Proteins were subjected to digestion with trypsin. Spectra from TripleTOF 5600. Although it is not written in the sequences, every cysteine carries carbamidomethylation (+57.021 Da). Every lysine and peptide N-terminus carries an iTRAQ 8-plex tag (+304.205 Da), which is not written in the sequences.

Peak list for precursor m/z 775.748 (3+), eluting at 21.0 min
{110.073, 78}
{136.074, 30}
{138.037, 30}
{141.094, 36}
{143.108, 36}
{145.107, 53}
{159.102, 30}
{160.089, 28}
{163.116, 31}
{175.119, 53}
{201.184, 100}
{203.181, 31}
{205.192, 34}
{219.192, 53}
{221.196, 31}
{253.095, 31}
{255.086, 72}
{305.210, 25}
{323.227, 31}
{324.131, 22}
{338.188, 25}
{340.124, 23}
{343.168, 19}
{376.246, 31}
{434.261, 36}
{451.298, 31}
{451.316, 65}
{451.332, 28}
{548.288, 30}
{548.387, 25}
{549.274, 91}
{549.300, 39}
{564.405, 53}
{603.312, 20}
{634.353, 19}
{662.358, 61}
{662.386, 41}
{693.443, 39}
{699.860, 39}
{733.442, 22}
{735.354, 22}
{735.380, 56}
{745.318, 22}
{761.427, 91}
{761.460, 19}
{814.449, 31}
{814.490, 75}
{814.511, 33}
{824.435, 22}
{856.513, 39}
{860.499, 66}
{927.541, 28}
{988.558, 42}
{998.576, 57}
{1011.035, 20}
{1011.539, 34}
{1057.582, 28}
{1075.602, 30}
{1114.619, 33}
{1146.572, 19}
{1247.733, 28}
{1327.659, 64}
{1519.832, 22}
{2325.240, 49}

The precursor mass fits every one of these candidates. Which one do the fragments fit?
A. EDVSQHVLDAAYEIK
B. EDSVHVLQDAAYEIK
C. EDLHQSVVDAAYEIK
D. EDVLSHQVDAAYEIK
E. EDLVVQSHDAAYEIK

Answer E: EDLVVQSHDAAYEIK. Matched fragment ions of the b and y series: 11 for A, 11 for B, 12 for C, 12 for D and 16 for E.

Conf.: 99%
Ion assignments:
m/z 110.073: imm. H
m/z 136.074: imm. Y
m/z 305.210: whole tag
m/z 324.131: int HDA
m/z 340.124: int SHD
m/z 434.261: b1+
m/z 451.316: y1+
m/z 549.274: b2+
m/z 564.405: y2+
m/z 662.358: b3+
m/z 693.443: y3+
m/z 699.860: b10++
m/z 735.380: b11++
m/z 761.427: b4+
m/z 856.513: y4+
m/z 860.499: b5+
m/z 927.541: y5+
m/z 988.558: b6+
m/z 998.576: y6+
m/z 1057.582: b7-H2O+
m/z 1075.602: b7+
m/z 1327.659: b9+
m/z 2325.240: parent+